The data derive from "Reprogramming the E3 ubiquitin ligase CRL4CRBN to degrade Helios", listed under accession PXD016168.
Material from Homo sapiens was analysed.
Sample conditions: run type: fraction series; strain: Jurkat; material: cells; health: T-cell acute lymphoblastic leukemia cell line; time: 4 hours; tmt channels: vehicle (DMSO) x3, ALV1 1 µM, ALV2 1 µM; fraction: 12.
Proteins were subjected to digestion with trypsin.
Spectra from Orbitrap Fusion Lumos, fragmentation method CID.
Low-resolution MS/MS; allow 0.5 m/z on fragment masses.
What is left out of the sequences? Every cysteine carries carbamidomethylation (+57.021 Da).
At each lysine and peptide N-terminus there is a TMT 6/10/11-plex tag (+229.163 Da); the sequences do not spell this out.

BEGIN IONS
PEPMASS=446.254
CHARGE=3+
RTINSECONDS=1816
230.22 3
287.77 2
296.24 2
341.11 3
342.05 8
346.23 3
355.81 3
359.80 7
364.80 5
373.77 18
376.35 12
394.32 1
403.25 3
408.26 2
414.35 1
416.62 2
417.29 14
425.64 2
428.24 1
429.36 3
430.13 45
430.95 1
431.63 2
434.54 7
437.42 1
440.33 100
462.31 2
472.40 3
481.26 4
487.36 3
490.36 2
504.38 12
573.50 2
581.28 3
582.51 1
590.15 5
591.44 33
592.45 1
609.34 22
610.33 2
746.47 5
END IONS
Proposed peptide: MTFHSQK
How sure: almost certain, 99%
Lower-ranked matches: none found
Modifications: only the fixed ones
Formula: C54[13C]8H99N13[15N]2O15S
Calculated monoisotopic mass: 1335.7375 Da
Bond coverage: 4 of 6
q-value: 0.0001
Source protein: Kinesin-like protein KIF11 (KIF11, P52732)
Residues: 765-771
Species: Homo sapiens
Precursor neutral mass: 1335.740 Da
Annotated peaks:
355.81 → y4-18^2+
373.77 → b4^2+
376.35 → y1
408.26 → b5-18^2+
417.29 → b5^2+
440.33 → precursor-18^3+
472.40 → b6-18^2+
481.26 → b6^2+
487.36 → y2-17
504.38 → y2
573.50 → y3-18
591.44 → y3
592.45 → y3 M+1
609.34 → b3
610.33 → b3 M+1
746.47 → b4